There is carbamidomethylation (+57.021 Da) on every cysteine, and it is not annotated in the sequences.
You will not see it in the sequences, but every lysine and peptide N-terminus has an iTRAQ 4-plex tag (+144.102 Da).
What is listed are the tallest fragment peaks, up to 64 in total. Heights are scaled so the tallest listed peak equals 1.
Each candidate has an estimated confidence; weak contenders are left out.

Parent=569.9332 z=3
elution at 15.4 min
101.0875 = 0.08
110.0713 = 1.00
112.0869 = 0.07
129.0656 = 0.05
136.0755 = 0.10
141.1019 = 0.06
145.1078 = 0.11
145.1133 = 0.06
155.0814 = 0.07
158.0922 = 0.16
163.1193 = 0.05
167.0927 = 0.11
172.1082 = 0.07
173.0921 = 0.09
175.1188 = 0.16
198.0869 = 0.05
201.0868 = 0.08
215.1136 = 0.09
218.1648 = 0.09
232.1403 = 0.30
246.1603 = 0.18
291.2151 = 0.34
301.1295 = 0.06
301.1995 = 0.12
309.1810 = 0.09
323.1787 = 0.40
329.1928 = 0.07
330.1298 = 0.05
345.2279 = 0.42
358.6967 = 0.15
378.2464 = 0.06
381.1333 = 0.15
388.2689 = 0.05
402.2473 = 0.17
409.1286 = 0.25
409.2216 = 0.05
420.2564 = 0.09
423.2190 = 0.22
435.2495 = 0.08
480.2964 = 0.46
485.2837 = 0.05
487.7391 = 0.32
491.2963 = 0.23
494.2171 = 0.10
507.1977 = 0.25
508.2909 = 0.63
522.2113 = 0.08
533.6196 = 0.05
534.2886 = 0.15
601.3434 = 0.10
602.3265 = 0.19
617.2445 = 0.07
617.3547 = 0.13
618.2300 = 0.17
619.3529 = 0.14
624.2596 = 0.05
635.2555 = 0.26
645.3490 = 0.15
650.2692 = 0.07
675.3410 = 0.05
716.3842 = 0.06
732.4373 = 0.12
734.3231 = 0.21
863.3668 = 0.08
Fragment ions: y1 175.1188, y2 232.1403, y4 507.1977, y5 635.2555, y6 734.3231, y7 863.3668, b1 246.1603, b2 345.2279, b3 508.2909, b4 645.3490, b4(2+) 323.1787, b5 716.3842, b5(2+) 358.6967, b6(2+) 423.2190, b7(2+) 487.7391, y1-NH3 158.0922, y2-NH3 215.1136, y5-H2O 617.2445, y5-NH3 618.2300, a1 218.1648, a3 480.2964, a4 617.3547, int(AE-CO) 173.0921, int(AE) 201.0868, int(YH) 301.1295, int(AEE) 330.1298, imm H 110.0713, imm R-NH3 112.0869, imm Y 136.0755, whole tag 145.1078
Candidate peptides:
  TVYHAEEVQCDGR, high
Calculated monoisotopic mass: 1706.7804 Da
Matched intensity: 65%
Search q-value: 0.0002
Protein: Cysteine and glycine-rich protein 2 (CSRP2, Q16527)
Location: 16-28
Order not shown by the fragments: C10-D11

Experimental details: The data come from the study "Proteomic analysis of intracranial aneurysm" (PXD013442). The sample under study is from Homo sapiens. Pooled tissue disrupted in liquid nitrogen, lysed in 0.5% SDS/100 mM TEAB, BCA assay; serum pooled and depleted with MARS-14 column; iTRAQ labelling; LC-MS/MS on LTQ Orbitrap. The sample: material: brain vessel tissue; groups in itraq mix: control and three intracranial aneurysm subgroups (pooled). Digested with trypsin. Fragment spectra were generated by HCD and measured on LTQ Orbitrap.